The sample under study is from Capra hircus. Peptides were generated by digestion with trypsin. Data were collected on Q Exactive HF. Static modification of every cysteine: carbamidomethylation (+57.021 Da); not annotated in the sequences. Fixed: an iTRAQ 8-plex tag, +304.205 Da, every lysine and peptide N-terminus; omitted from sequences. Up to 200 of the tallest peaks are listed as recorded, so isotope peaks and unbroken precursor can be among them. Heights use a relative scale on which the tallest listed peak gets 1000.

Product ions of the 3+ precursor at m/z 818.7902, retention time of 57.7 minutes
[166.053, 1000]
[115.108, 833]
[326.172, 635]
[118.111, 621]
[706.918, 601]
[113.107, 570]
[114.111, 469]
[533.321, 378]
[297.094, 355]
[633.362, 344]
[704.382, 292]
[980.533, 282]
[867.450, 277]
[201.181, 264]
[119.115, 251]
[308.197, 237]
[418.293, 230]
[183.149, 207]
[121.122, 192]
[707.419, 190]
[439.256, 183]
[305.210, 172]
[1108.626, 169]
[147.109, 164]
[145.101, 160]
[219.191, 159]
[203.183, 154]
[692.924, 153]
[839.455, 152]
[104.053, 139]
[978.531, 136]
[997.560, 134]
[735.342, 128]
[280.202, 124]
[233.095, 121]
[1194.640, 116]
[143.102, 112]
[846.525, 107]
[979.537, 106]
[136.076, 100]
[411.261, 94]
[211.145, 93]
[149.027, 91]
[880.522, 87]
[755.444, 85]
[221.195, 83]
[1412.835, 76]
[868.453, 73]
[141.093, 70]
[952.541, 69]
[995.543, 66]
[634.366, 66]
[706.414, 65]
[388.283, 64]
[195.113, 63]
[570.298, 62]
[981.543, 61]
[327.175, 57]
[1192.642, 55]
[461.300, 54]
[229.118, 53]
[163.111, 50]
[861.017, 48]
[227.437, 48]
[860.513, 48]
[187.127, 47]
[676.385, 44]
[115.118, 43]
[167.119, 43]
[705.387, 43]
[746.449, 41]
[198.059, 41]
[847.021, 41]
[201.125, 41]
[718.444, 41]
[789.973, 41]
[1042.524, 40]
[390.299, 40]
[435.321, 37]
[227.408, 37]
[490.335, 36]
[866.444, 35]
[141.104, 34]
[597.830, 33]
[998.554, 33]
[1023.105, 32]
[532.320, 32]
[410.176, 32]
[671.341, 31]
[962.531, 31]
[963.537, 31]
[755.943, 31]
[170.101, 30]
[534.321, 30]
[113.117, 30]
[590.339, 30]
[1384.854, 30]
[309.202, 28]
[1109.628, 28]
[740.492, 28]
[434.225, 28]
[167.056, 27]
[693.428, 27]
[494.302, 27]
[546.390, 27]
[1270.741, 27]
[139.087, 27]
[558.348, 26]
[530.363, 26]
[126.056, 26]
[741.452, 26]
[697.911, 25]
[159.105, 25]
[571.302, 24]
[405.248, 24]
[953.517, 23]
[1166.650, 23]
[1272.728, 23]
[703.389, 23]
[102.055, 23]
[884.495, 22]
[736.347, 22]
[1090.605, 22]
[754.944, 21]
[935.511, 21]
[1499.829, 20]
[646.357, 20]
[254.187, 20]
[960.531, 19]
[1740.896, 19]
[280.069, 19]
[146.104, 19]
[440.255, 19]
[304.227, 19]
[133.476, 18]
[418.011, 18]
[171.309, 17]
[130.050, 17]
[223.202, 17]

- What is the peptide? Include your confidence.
  LDGNYLKPPIPLDLMM[+15.9949] (prob. 98%)

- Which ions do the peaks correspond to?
  102.055: y1-CH4SO
104.053: immonium M
113.107: reporter
113.117: reporter
114.111: reporter
115.108: reporter
115.118: reporter
118.111: reporter
119.115: reporter
121.122: reporter
136.076: immonium Y
166.053: y1
167.056: y1 M+1
167.119: int(PP-CO)
183.149: int(PI-CO)
195.113: int(PP)
211.145: int(PI)
229.118: int(LD)
233.095: y2-CH4SO
297.094: y2
305.210: tag ion
308.197: int(PPI)
309.202: int(PPI) M+1
326.172: int(PLD)
327.175: int(PLD) M+1
390.299: a1
405.248: int(PPIP)
410.176: y3
418.293: b1
439.256: int(IPLD)
440.255: int(IPLD) M+1
533.321: b2
534.321: b2 M+1
546.390: int(LK)
590.339: b3
633.362: int(PPIPLD)
634.366: int(PPIPLD) M+1
671.341: y6-CH4SO
697.911: b7-H2O^2+
704.382: b4
705.387: b4 M+1
706.918: b7^2+
707.419: b7^2+ M+1
735.342: y6
736.347: y6 M+1
740.492: int(LKPP)
746.449: b8-H2O^2+
755.444: b8^2+
755.943: b8^2+ M+1
839.455: a5
860.513: b10^2+
861.017: b10^2+ M+1
867.450: b5
868.453: b5 M+1
952.541: a6
962.531: b6-H2O
963.537: b6-H2O M+1
978.531: y9-CH4SO
979.537: y9-CH4SO M+1
980.533: b6
981.543: b6 M+1
1023.105: b13^2+
1042.524: y9
1412.835: b7

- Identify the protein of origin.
  Proline and arginine rich end leucine rich repeat protein (PRELP, A0A8C2R371), residues 398 to 413.

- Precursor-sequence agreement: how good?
  Against the calculated m/z of 818.7914, the error is -1.5 ppm.

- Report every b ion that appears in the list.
  b1, b2, b3, b4, b5, b6, b7, b8, b10 and b13.